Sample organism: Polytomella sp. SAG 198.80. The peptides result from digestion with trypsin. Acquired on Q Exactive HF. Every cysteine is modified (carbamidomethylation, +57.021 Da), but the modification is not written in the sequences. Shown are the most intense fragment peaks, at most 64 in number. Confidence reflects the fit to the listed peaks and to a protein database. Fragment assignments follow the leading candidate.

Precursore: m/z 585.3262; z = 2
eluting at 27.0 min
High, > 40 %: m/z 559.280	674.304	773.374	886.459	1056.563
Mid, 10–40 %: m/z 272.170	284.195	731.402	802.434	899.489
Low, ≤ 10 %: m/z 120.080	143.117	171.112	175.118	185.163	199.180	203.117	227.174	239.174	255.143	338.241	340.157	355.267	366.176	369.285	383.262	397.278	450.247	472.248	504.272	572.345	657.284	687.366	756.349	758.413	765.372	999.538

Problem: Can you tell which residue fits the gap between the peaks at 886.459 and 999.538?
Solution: Spacing 113.079 -> leucine or isoleucine (L/I), residue mass 113.084.

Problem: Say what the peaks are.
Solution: y7 773.374 | y6 674.304 | y8 886.459 | y10 1056.563 | y5 559.280 | y2 272.170 | b3 284.195 | y9 999.538 | b2 171.112 | y2-NH3 255.143 | a4 369.285 | y4 472.248 | y7-NH3 756.349 | y6-NH3 657.284 | int GLLV 383.262 | b4 397.278 | y1 175.118 | int LL-CO 199.180 | a2 143.117 | int LL 227.174

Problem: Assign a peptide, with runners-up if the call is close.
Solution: IGLLVDSAEPR - 0.99

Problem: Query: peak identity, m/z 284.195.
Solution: m/z 284.195: b3, the first 3 residues (IGL), charge 1+.

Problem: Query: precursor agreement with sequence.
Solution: Calculation gives m/z 585.3299, hence an error of -6.3 ppm.

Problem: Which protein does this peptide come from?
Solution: Glutamine amidotransferase type-2 domain-containing protein (PPAR00522_LOCUS19650, A0A7S0VRE8, Polytomella parva), residues 763 to 773; it is shared, with other genes numbering 2.